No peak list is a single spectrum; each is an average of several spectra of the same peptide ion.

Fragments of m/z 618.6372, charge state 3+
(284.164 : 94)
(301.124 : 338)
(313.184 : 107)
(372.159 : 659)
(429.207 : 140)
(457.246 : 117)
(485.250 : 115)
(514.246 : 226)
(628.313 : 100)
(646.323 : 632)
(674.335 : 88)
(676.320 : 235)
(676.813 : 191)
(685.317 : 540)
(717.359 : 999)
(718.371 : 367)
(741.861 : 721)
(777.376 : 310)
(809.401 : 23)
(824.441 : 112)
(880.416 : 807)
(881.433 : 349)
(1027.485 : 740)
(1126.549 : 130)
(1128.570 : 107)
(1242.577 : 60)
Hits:
* GGWAIQDVFYAFSQHK, 0.99
Modified residues: none
Monoisotopic mass: 1852.8897 Da
Bond coverage: 9 of 15
Order taken from the database: G1-W3, Q6-D7, F12-Q14, H15-K16
Annotation:
- 284.164: y2
- 646.323: y5
- 717.359: y6
- 880.416: y7
- 1027.485: y8
- 514.246: y8++
- 1126.549: y9
- 685.317: y11++
- 741.861: y12++
- 777.376: y13++
- 301.124: b3
- 372.159: b4
- 485.250: b5
- 628.313: y5-H2O
- 676.320: y11-H2O++
- 676.813: y11-NH3++
- 457.246: a5
- 313.184: internal AIQ
- 718.371: y6 M+1
- 881.433: y7 M+1

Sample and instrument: The origin of the sample is Zea mays. Peptides were fragmented with CID.